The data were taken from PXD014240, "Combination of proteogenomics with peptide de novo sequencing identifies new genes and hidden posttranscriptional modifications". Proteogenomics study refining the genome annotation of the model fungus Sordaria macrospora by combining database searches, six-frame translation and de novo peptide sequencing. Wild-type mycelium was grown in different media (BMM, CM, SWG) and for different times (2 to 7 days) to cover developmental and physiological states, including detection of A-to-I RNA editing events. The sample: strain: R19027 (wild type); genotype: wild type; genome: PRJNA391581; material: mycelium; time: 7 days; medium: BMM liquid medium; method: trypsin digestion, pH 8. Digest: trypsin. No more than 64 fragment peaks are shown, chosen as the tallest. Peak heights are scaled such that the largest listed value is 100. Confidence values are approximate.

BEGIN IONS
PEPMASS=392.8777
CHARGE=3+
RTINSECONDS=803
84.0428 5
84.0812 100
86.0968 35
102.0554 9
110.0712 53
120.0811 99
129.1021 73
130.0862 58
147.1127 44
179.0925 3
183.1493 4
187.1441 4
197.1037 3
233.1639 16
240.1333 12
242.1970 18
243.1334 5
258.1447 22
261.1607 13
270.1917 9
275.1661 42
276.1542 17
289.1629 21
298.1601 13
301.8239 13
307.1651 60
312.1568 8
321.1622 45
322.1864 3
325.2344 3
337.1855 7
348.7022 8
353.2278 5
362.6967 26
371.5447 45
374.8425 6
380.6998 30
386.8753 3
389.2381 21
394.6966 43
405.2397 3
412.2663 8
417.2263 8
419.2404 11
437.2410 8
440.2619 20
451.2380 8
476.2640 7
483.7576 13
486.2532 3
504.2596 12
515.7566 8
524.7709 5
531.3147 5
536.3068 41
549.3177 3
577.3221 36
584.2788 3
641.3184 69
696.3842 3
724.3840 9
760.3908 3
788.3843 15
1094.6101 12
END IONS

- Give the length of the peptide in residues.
  9 residues in total.

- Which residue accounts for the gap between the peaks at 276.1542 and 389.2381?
  Gap: 113.0839 | Match: leucine or isoleucine (L/I) | Residue mass: 113.0841

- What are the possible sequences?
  {"RIM(+15.99)SHFLEK": "very strong, 99%"}

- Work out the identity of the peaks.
  immonium K-NH3 (84.0812), immonium F (120.0811), y1-H2O (129.1021), b5 (641.3184), y1-NH3 (130.0862), immonium H (110.0712), precursor-CH4SO^3 (371.5447), b5^2 (321.1622), y1 (147.1127), b6^2 (394.6966), y4 (536.3068), b5-CH4SO (577.3221), immonium L/I (86.0968), y6^2 (380.6998), y2-H2O (258.1447), y3 (389.2381), b4-CH4SO (440.2619), a2 (242.1970), y2 (276.1542), internal-FL-CO (233.1639), b6 (788.3843), internal-FL (261.1607), b4 (504.2596), b2 (270.1917), immonium E (102.0554), b6-CH4SO (724.3840), b8^2 (515.7566), b7^2 (451.2380), b3 (417.2263), b5-H2O^2 (312.1568), y5^2 (337.1855), a4 (476.2640), b3-CH4SO (353.2278), immonium E-H2O (84.0428), internal-LE (243.1334), precursor-H2O^3 (386.8753), y6 (760.3908)